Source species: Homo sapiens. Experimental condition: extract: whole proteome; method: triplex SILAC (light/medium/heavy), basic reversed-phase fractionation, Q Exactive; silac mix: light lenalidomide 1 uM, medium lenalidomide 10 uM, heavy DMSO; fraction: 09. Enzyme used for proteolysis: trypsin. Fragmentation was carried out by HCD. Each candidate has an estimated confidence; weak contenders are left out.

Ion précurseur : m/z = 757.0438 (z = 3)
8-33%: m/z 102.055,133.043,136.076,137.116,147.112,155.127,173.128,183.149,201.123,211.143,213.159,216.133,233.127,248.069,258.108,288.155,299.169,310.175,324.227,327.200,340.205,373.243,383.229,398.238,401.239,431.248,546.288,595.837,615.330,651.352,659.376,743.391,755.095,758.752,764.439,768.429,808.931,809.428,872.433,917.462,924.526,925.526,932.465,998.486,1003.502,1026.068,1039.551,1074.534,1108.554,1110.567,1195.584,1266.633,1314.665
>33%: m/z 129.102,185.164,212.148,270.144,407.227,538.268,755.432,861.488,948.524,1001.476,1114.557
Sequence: SKSTAALSGEAASC[Carbamidomethyl]SPIIMPYK (0.99)
Modifications: carbamidomethylation on C14
Elemental formula: C97H161N25O33S2
Monoisotopic mass: 2268.1130 Da
Precursor error: -1.5 ppm
Intensity explained: 44%
Backbone bonds with an ion: 15 of 21
From protein: Ensconsin (MAP7, Q14244)
Position in protein: 240-261
Assignments:
ion	m/z
y1	147.112
y2	310.175
y3	407.227
y4	538.268
y5	651.352
y6	764.439
y7	861.488
y7++	431.248
y8	948.524
y9	1108.554
y10	1195.584
y11	1266.633
b2	216.133
b6	546.288
b7	659.376
b10	932.465
b11	1003.502
b12	1074.534
y1-H2O	129.102
int(GEA)	258.108
int(PII)	324.227
immonium E	102.055
immonium C(cam)	133.043
immonium Y	136.076